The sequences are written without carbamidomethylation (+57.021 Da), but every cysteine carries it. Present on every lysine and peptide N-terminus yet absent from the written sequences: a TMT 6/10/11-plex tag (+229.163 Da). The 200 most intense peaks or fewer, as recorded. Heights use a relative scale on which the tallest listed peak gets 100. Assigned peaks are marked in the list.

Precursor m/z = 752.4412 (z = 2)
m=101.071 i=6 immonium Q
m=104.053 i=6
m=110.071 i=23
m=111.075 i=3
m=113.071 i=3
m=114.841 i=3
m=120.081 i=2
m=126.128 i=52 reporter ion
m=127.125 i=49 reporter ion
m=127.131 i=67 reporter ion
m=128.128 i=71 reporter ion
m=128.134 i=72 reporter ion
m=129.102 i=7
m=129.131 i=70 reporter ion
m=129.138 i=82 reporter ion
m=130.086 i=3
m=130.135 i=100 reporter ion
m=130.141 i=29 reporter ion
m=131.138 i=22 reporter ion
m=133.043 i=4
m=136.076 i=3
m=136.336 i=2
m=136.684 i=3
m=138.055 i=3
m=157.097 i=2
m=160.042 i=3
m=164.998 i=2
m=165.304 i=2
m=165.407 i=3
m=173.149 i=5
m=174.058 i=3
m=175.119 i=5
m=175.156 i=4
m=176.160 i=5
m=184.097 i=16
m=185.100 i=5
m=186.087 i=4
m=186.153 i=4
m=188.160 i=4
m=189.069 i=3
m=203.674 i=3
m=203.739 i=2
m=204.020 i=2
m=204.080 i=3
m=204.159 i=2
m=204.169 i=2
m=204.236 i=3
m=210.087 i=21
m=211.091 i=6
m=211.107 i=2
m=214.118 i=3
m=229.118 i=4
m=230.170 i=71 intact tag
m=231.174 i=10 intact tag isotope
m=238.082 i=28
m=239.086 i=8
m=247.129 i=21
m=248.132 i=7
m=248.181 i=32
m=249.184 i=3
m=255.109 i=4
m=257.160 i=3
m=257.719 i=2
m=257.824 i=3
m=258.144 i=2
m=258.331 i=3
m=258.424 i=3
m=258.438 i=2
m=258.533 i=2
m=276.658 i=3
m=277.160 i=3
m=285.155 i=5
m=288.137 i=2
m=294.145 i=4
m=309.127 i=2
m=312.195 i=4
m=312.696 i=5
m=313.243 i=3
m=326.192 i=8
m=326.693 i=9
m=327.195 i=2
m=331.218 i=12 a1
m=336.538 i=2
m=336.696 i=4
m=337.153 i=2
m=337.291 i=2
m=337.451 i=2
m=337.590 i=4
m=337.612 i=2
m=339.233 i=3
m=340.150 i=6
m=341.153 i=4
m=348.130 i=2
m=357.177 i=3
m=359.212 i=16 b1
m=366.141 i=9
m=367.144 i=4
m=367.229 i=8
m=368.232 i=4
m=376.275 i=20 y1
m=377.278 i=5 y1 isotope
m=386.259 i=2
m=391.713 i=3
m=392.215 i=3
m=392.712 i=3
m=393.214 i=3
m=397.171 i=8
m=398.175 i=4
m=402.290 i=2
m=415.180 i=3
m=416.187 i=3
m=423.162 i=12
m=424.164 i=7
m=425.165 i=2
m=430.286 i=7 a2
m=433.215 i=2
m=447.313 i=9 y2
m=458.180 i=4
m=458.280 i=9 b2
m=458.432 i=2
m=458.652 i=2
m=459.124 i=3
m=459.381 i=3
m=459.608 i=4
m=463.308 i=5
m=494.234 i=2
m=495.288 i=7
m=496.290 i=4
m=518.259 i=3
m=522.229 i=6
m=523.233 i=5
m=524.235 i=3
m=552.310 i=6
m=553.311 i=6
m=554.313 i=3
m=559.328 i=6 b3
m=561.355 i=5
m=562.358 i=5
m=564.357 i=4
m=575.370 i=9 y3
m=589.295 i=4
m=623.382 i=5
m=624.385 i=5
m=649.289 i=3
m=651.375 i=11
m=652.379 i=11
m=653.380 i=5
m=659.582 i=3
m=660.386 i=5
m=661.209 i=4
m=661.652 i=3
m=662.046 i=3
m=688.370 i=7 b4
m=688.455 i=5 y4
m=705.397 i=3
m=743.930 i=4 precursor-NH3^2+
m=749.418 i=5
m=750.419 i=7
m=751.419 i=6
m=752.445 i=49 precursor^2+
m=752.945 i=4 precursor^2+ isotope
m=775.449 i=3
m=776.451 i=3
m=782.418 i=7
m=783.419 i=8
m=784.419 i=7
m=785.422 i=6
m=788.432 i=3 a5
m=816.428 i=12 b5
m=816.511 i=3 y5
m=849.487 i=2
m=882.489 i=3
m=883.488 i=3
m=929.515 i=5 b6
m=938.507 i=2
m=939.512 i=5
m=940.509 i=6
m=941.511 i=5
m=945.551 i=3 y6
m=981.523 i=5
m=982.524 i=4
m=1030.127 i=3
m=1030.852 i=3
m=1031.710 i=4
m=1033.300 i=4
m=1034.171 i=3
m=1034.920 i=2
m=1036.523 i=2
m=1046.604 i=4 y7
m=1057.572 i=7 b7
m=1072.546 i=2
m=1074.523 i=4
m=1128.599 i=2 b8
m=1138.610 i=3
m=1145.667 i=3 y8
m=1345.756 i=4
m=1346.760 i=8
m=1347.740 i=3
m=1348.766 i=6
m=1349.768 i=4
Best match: EVTEQLQAK [98%]
Mods: only the fixed ones
Elemental formula: C60[13C]8H116N14[15N]2O21
Precursor mass error: -2.1 ppm
Share of listed intensity explained: 54%
Cleavages seen: 8 of 8
Source protein: Protein FAM76A (Fam76a, Q922G2)
Residues: 273-281
Precursor neutral mass: 1502.868 Da
Order not shown by the fragments: none

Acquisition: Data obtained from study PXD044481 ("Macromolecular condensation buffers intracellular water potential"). Organism of origin: Mus musculus. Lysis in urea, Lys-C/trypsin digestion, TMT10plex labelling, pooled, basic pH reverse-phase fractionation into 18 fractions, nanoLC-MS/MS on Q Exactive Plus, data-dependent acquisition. Conditions of this sample: material: primary lung fibroblasts; tmt channels: control, hypoosmotic, hyperosmotic, low temperature, high temperature (duplicates) mixed in one run. The sample was digested using trypsin. Method used for fragmentation: HCD.